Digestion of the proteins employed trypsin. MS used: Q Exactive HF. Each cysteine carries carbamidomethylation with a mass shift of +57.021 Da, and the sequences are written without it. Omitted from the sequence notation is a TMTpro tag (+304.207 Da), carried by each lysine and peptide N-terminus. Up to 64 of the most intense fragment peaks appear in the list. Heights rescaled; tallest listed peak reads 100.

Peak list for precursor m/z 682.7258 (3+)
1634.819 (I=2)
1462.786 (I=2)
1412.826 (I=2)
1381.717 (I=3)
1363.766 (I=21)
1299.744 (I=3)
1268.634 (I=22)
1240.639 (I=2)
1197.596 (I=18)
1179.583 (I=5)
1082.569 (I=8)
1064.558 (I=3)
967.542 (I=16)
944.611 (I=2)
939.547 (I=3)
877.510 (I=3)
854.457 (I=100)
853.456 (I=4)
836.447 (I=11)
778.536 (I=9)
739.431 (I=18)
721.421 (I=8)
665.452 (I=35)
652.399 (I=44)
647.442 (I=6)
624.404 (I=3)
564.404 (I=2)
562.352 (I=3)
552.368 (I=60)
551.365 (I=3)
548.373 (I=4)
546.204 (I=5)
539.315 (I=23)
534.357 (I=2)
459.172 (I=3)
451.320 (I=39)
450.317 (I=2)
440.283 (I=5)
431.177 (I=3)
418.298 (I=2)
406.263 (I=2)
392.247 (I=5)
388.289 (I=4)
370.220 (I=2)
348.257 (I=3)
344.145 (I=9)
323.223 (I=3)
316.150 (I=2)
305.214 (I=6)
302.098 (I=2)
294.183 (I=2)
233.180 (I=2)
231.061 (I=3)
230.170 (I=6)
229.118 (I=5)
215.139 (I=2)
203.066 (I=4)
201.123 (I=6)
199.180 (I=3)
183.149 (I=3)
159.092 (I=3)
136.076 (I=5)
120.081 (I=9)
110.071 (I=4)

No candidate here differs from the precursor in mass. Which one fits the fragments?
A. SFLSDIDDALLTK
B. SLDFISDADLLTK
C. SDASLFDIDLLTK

Answer: A, SFLSDIDDALLTK.

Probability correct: 99%
Annotated peaks:
mz,ion
120.081,imm. F
201.123,internal LS
203.066,internal SD
215.139,internal LT
229.118,internal DI
231.061,internal DD
302.098,internal DDA
305.214,cleaved tag
316.150,internal LSD
344.145,internal DID
392.247,b1
431.177,internal SDID
451.320,y1
459.172,internal DIDD
534.357,y2-H2O
539.315,b2
552.368,y2
624.404,a3
647.442,y3-H2O
652.399,b3
665.452,y3
721.421,b4-H2O
739.431,b4
778.536,y4
836.447,b5-H2O
854.457,b5
939.547,a6
967.542,b6
1064.558,b7-H2O
1082.569,b7
1179.583,b8-H2O
1197.596,b8
1240.639,a9
1268.634,b9
1381.717,b10